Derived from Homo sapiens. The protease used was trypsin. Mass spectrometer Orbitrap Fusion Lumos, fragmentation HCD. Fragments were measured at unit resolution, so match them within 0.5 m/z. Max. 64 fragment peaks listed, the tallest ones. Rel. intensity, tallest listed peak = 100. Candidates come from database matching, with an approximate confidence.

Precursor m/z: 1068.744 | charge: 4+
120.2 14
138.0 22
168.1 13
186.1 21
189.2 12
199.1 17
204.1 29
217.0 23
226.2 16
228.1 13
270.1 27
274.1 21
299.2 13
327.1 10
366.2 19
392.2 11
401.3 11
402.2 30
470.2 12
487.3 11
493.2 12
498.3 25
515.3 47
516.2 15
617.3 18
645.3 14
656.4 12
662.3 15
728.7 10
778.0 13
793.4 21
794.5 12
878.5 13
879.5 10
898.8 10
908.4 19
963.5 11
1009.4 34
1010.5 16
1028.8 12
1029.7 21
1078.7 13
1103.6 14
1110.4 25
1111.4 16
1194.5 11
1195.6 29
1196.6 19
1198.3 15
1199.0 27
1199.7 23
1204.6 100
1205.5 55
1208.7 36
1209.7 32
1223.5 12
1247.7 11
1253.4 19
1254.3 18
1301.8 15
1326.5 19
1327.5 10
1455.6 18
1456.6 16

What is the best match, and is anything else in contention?
DTANLFPQTSLTLHMWPDTEGTFNVECLTTDHYTGGMK
Estimated confidence: secure, 98%

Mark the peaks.
y32^3 (1204.6), b5 (515.3), y22^2 (1208.7), y9 (1009.4), b4 (402.2), b3-H2O (270.1), y10 (1110.4), b5-NH3 (498.3), y22-H2O^2 (1199.7), b2 (217.0), y7 (793.4), y8 or y16^2 (908.4), y33^3 (1253.4), y12 (1326.5), y13 (1455.6), b2-H2O (199.1), y10 isotope (1111.4), y9 isotope (1010.5), y13 isotope (1456.6), y23^2 (1301.8), b5 isotope (516.2), b6 (662.3), imm F (120.2), b6-NH3 or b12^2 (645.3), y14^2 (778.0), y3^2 (168.1), y6 (656.4), y27^3 (1028.8), a2 (189.2), y5 (493.2), y7 isotope (794.5), y11 (1223.5), a5 (487.3), y4 (392.2), y12 isotope (1327.5)